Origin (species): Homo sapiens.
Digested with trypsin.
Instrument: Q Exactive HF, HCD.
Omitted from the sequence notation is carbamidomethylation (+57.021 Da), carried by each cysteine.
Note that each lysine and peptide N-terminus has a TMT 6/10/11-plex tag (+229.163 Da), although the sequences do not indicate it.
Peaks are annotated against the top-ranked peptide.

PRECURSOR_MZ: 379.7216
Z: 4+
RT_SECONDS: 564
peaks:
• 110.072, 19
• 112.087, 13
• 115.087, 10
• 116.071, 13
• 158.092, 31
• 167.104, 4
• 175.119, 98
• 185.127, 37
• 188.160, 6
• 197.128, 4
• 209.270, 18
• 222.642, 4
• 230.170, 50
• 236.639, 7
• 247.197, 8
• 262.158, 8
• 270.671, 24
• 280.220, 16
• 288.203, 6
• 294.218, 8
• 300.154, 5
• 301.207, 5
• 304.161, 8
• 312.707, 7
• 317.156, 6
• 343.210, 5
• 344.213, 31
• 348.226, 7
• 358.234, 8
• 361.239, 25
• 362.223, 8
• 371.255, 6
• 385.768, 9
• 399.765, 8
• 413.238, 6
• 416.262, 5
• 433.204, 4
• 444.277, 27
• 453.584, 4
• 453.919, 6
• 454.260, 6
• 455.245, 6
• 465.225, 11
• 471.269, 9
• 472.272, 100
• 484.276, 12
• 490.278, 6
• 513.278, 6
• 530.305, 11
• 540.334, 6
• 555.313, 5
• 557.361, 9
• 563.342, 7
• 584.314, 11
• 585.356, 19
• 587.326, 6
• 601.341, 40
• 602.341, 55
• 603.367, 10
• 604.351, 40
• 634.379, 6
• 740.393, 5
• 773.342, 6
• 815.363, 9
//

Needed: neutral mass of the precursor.
In daltons, 1514.857, from (m/z − 1.00728) × 4.

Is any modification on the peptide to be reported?
No, none to report.

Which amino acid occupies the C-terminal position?
Arginine (R)

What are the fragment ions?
{"175.119": "y1", "230.170": "intact tag", "158.092": "y1-NH3", "112.087": "Imm-R-NH3", "465.225": "y8^2", "815.363": "y7-NH3", "399.765": "b4^2", "294.218": "b1^2", "304.161": "y2", "371.255": "b3^2", "433.204": "y3"}

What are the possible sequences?
KPGGEREER
Match confidence: 99%

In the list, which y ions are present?
y1, y2, y3 and y8.